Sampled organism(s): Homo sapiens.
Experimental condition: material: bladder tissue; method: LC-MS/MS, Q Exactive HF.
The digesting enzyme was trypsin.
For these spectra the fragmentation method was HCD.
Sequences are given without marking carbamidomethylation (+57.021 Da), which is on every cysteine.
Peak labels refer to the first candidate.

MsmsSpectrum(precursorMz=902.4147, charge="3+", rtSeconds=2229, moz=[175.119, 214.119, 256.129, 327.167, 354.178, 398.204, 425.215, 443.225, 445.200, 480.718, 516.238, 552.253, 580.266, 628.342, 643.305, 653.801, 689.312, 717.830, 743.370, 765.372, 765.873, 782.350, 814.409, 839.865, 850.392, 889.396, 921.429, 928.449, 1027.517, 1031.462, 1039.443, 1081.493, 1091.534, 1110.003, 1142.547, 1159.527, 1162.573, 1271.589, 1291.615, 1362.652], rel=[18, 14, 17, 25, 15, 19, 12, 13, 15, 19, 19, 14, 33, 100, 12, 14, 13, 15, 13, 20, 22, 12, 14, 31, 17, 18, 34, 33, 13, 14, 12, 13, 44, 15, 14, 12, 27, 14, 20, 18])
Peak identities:
175.119 y1 +R
628.342 y5
743.370 y6 +D
814.409 y7 +A
928.449 y8 +N
1027.517 y9 +V
1142.547 y10 +D
1271.589 y11 +E
552.253 b4
689.312 b5 +H
889.396 b7 +AE
445.200 b7^2
480.718 b8^2 +A
1031.462 b9 +A
516.238 b9^2
1159.527 b10 +Q
580.266 b10^2
653.801 b11^2 +F
717.830 b12^2 +Q
782.350 b13^2 +E
839.865 b14^2 +D
1039.443 b18^2
214.119 internal VN
Best match: EREHHAEAAQFQEDVNADPEVQR
Assignment confidence: confident
Other candidates: nothing close
Mods: none
Formula: C112H169N37O42
Theoretical neutral mass: 2704.2226 Da
Backbone bonds with an ion: 15 of 22
Protein: tRNA-splicing endonuclease subunit Sen54 (TSEN54, Q7Z6J9)
Protein positions: 352-374
Species: Homo sapiens
Observed mass: 2704.222 Da
Order taken from the database: E1-H4, A6-E7, P19-Q22